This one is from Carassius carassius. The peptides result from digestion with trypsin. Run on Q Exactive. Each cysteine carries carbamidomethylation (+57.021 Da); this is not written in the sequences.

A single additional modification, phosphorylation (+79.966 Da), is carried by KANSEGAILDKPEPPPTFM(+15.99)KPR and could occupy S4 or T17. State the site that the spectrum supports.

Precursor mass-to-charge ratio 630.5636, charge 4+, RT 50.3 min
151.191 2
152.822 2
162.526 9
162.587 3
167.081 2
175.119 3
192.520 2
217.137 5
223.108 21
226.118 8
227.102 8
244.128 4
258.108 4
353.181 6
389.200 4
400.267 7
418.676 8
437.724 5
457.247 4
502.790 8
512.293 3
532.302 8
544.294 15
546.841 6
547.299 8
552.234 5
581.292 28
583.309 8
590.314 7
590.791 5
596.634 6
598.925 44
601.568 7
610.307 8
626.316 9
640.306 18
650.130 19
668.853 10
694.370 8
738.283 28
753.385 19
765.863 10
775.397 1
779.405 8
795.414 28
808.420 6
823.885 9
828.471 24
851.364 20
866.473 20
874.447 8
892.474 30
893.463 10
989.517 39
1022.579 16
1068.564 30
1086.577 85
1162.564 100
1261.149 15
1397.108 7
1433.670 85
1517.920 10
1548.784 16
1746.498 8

Fits S4, not T17: y8 at 989.517, y9 at 1086.577 and b13 at 1433.670. Modified at S4: KANS(+79.97)EGAILDKPEPPPTFM(+15.99)KPR.

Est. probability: 0.99
Assignments: 175.119: y1, 227.102: internal PE, 244.128: internal DK, 258.108: internal EGA, 400.267: y3, 547.299: y4, 626.316: precursor-17(4+), 640.306: b7-98, 694.370: y5, 738.283: b7, 753.385: b8-98, 765.863: b14(2+), 795.414: y6, 828.471: y7-64, 851.364: b8, 866.473: b9-98, 874.447: y7-18, 892.474: y7, 989.517: y8, 1022.579: y9-64, 1068.564: y9-18, 1086.577: y9, 1433.670: b13